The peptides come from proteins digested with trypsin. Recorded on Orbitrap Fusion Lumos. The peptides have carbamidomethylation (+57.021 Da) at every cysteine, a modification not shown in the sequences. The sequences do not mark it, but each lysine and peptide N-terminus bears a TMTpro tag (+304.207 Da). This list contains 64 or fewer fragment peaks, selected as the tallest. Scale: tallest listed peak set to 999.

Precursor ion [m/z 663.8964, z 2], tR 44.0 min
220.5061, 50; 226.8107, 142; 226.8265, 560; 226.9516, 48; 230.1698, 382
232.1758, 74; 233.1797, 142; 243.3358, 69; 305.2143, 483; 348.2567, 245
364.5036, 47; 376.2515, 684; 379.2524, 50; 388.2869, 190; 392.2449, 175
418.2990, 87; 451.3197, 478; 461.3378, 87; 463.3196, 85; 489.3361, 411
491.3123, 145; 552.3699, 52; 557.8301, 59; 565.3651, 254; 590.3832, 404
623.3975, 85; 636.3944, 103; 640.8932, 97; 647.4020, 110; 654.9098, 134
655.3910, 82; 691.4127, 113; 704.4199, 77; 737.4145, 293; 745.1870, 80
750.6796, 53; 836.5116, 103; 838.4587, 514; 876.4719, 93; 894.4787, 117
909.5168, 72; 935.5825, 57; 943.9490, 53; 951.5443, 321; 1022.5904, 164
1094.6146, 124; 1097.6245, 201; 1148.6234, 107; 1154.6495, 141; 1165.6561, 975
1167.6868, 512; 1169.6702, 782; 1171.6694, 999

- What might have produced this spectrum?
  {"AITGS[Formyl]NK": "fairly high"}

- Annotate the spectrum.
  [(305.2143, "intact tag"), (348.2567, "a(1)"), (376.2515, "b(1)"), (451.3197, "y(1)"), (461.3378, "a(2)"), (489.3361, "b(2)"), (565.3651, "y(2)"), (590.3832, "b(3)"), (647.4020, "b(4)"), (737.4145, "y(4)"), (838.4587, "y(5)"), (876.4719, "b(6)"), (951.5443, "y(6)")]

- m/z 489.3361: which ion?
  The signal at m/z 489.3361 corresponds to b(2), namely the first 2 residues (AI), charge 1+.